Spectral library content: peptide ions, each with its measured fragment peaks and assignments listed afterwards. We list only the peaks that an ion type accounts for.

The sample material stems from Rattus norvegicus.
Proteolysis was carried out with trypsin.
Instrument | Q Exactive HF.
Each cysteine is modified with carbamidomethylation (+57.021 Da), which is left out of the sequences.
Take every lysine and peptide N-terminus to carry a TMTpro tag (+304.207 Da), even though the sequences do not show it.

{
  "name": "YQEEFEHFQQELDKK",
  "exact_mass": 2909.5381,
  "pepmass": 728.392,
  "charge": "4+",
  "data": [[110.071, 100, "imm(H)"], [120.081, 57, "imm(F)"], [136.075, 9, "imm(Y)"], [257.140, 5, "HF-28 internal"], [276.134, 6, "FQ internal"], [285.134, 5, "HF internal"], [305.214, 19, "cleaved tag"], [440.283, 9, "a1"], [451.320, 37, "y1"], [468.276, 13, "b1"], [596.336, 14, "b2"], [725.379, 24, "b3"], [826.428, 5, "a4"], [854.421, 48, "b4"], [883.622, 20, "y2"], [973.493, 5, "a5"], [998.649, 10, "y3"], [1001.489, 27, "b5"], [1102.537, 9, "a6"], [1111.733, 16, "y4"], [1130.533, 81, "b6"], [1239.597, 20, "a7"], [1240.775, 20, "y5"], [1267.592, 65, "b7"], [1351.809, 10, "y6-17"], [1368.834, 29, "y6"], [1386.665, 10, "a8"], [1414.661, 20, "b8"], [1479.868, 17, "y7-17"], [1496.893, 37, "y7"], [1514.723, 5, "a9"], [1542.718, 27, "b9"], [1643.961, 51, "y8"], [1670.776, 13, "b10"], [1781.021, 38, "y9"], [1799.818, 12, "b11"], [1910.063, 7, "y10"], [2027.924, 8, "b13"]]
}
Confidence: high

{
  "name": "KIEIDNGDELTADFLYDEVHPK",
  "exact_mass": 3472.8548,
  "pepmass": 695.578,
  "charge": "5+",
  "data": [[110.071, 29, "imm(H)"], [120.081, 32, "imm(F)"], [136.076, 6, "imm(Y)"], [145.097, 7, "TA-28 internal"], [173.092, 4, "TA internal"], [197.128, 4, "LT-18 internal"], [215.139, 4, "LT internal"], [235.107, 7, "DF-28 internal"], [235.118, 2, "HP internal"], [237.134, 2, "VH internal"], [245.077, 5, "DE internal"], [263.103, 6, "DF internal"], [279.098, 4, "YD internal"], [288.119, 9, "TAD internal"], [305.214, 7, "cleaved tag"], [334.140, 5, "ADF internal"], [366.177, 2, "EVH internal"], [376.186, 4, "DFL internal"], [392.181, 3, "LYD internal"], [408.140, 6, "YDE internal"], [435.187, 2, "TADF internal"], [451.320, 21, "y1"], [521.223, 2, "LYDE internal"], [539.250, 2, "DFLY internal"], [548.372, 100, "y2"], [667.421, 3, "y3-18"], [685.432, 22, "y3"], [737.516, 11, "b1"], [784.500, 3, "y4"], [822.605, 3, "a2"], [850.600, 14, "b2"], [913.542, 2, "y5"], [951.648, 4, "a3"], [979.643, 42, "b3"], [1028.569, 8, "y6"], [1064.732, 5, "a4"], [1074.717, 3, "b4-18"], [1092.728, 27, "b4"], [1189.742, 2, "b5-18"], [1191.632, 15, "y7"], [1207.754, 42, "b5"], [1293.801, 2, "a6"], [1304.713, 7, "y8"], [1321.797, 15, "b6"], [1378.818, 15, "b7"], [1451.786, 6, "y9"], [1476.820, 11, "b8-17"], [1493.845, 78, "b8"], [1566.812, 6, "y10"], [1594.894, 14, "a9"], [1604.866, 11, "b9-18"], [1622.888, 65, "b9"], [1637.850, 5, "y11"], [1735.974, 5, "b10"], [1738.894, 3, "y12"], [1819.008, 4, "b11-18"], [1837.019, 3, "b11"], [2005.067, 5, "b13-18"], [2023.086, 2, "b13"]]
}
Confidence: high

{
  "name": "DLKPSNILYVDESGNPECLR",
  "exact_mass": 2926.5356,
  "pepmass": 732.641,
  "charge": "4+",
  "data": [[136.076, 30, "imm(Y)"], [175.119, 7, "y1"], [215.103, 2, "VD internal"], [227.103, 2, "PE internal"], [245.077, 3, "DE internal"], [281.125, 5, "PSN-18 internal"], [288.203, 2, "y2"], [299.135, 5, "PSN internal"], [305.215, 7, "cleaved tag"], [378.166, 3, "YVD internal"], [387.136, 3, "PEC internal"], [412.220, 2, "PSNI internal"], [420.241, 5, "b1"], [448.234, 5, "y3"], [533.326, 3, "b2"], [577.276, 3, "y4"], [657.303, 4, "y5-17"], [674.329, 42, "y5"], [771.347, 2, "y6-17"], [788.372, 7, "y6"], [845.393, 19, "y7"], [932.425, 19, "y8"], [937.633, 2, "a3"], [965.628, 56, "b3"], [1043.456, 3, "y9-18"], [1044.445, 2, "y9-17"], [1061.469, 12, "y9"], [1131.702, 3, "b5-18"], [1149.713, 7, "b5"], [1158.484, 2, "y10-18"], [1159.471, 3, "y10-17"], [1176.495, 26, "y10"], [1235.761, 5, "a6"], [1245.740, 5, "b6-18"], [1263.756, 91, "b6"], [1275.564, 11, "y11"], [1348.846, 22, "a7"], [1376.840, 100, "b7"], [1438.628, 9, "y12"], [1461.931, 7, "a8"], [1471.903, 3, "b8-18"], [1489.924, 80, "b8"], [1624.993, 5, "a9"], [1652.987, 23, "b9"], [1752.060, 3, "b10"], [1867.083, 7, "b11"]]
}
Confidence: high

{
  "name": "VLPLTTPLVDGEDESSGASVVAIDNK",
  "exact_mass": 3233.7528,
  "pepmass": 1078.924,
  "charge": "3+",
  "data": [[183.149, 8, "LP-28 internal"], [211.144, 10, "LP internal"], [245.077, 5, "ED internal"], [294.181, 3, "PLT-18 internal"], [302.099, 4, "DGE internal"], [305.214, 10, "cleaved tag"], [310.212, 6, "PLV internal"], [312.192, 2, "PLT internal"], [332.109, 2, "DES internal"], [376.288, 4, "a1"], [404.283, 29, "b1"], [417.125, 4, "DGED internal"], [425.239, 11, "PLVD internal"], [451.320, 25, "y1"], [482.258, 3, "PLVDG internal"], [517.367, 70, "b2"], [565.363, 38, "y2"], [611.304, 7, "PLVDGE internal"], [614.420, 6, "b3"], [663.363, 4, "y3-17"], [680.390, 66, "y3"], [699.509, 4, "a4"], [727.504, 36, "b4"], [793.474, 44, "y4"], [810.540, 14, "b5-18"], [828.551, 40, "b5"], [847.485, 4, "y5-17"], [864.511, 76, "y5"], [901.604, 4, "a6"], [911.588, 57, "b6-18"], [929.599, 100, "b6"], [946.555, 4, "y6-17"], [963.580, 65, "y6"], [1008.641, 11, "b7-18"], [1026.651, 4, "b7"], [1062.648, 15, "y7"], [1139.736, 38, "b8"], [1149.680, 26, "y8"], [1210.810, 3, "a9"], [1220.714, 6, "y9"], [1238.805, 45, "b9"], [1277.739, 12, "y10"], [1353.832, 18, "b10"], [1364.772, 8, "y11"], [1410.855, 5, "b11"], [1451.803, 6, "y12"], [1539.900, 9, "b12"], [1654.924, 4, "b13"], [1765.955, 3, "b14-18"], [1783.966, 5, "b14"], [1852.993, 3, "b15-18"], [1870.998, 3, "b15"]]
}
Confidence: high

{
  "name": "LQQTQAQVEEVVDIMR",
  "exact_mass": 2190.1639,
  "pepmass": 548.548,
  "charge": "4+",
  "data": [[158.092, 9, "y1-17"], [175.119, 36, "y1"], [200.103, 18, "QA internal"], [201.123, 20, "VE-28 internal"], [212.103, 11, "QT-18 internal"], [215.102, 6, "VD internal"], [229.118, 17, "VE internal"], [230.113, 14, "QT internal"], [241.082, 9, "EE-18 internal"], [259.092, 10, "EE internal"], [289.133, 20, "y2-17"], [301.151, 5, "TQA internal"], [305.214, 38, "cleaved tag"], [306.159, 14, "y2"], [314.170, 5, "VVD internal"], [328.161, 6, "QAQ internal"], [328.184, 7, "EVV internal"], [358.159, 6, "VEE internal"], [390.304, 20, "a1"], [418.298, 100, "b1"], [419.243, 64, "y3"], [517.243, 6, "y4-17"], [518.362, 8, "a2"], [534.269, 79, "y4"], [546.357, 85, "b2"], [633.339, 75, "y5"], [646.420, 5, "a3"], [657.390, 5, "b3-17"], [674.415, 52, "b3"], [732.407, 32, "y6"], [747.468, 5, "a4"], [757.452, 33, "b4-18"], [758.441, 8, "b4-17"], [775.462, 36, "b4"], [843.438, 7, "y7-18"], [861.449, 31, "y7"], [885.509, 20, "b5-18"], [886.497, 5, "b5-17"], [903.522, 21, "b5"], [956.548, 4, "b6-18"], [957.537, 12, "b6-17"], [972.480, 6, "y8-18"], [974.559, 38, "b6"], [990.492, 22, "y8"], [1084.606, 10, "b7-18"], [1089.561, 14, "y9"], [1102.618, 9, "b7"], [1201.684, 5, "b8"]]
}
Confidence: high

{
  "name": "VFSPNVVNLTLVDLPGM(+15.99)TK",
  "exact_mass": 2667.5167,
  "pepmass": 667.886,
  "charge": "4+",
  "data": [[120.081, 15, "imm(F)"], [155.081, 6, "PG internal"], [185.165, 2, "LV-28 internal"], [187.144, 7, "LT-28 internal"], [197.128, 2, "LT-18 internal"], [200.139, 4, "NL-28 internal"], [212.103, 21, "PN internal"], [213.160, 2, "LV internal"], [214.119, 6, "NV internal"], [215.103, 2, "VD internal"], [215.139, 9, "LT internal"], [228.134, 6, "NL internal"], [302.117, 7, "PGM(+15.99) internal"], [305.214, 4, "cleaved tag"], [311.172, 17, "PNV internal"], [328.184, 11, "LVD internal"], [376.288, 2, "a1"], [404.283, 15, "b1"], [429.234, 6, "TLVD internal"], [451.320, 25, "y1"], [534.357, 3, "y2-18"], [551.351, 16, "b2"], [552.368, 28, "y2"], [610.388, 3, "a3"], [620.374, 16, "b3-18"], [635.405, 5, "y3-64"], [638.383, 70, "b3"], [681.393, 3, "y3-18"], [692.426, 12, "y4-64"], [699.403, 7, "y3"], [717.426, 4, "b4-18"], [735.435, 3, "b4"], [738.412, 6, "y4-18"], [756.424, 16, "y4"], [789.479, 50, "y5-64"], [821.484, 5, "a5"], [831.469, 3, "b5-18"], [835.466, 17, "y5-18"], [849.478, 100, "b5"], [852.474, 3, "y13-17^2+"], [853.477, 89, "y5"], [902.564, 4, "y6-64"], [920.552, 11, "a6"], [931.521, 4, "b6-17"], [948.547, 60, "b6"], [966.561, 8, "y6"], [1017.590, 5, "y7-64"], [1047.615, 27, "b7"], [1063.577, 4, "y7-18"], [1081.589, 7, "y7"], [1116.659, 2, "y8-64"], [1144.631, 3, "b8-17"], [1161.658, 8, "b8"], [1180.655, 2, "y8"], [1375.789, 3, "b10"]]
}
Confidence: high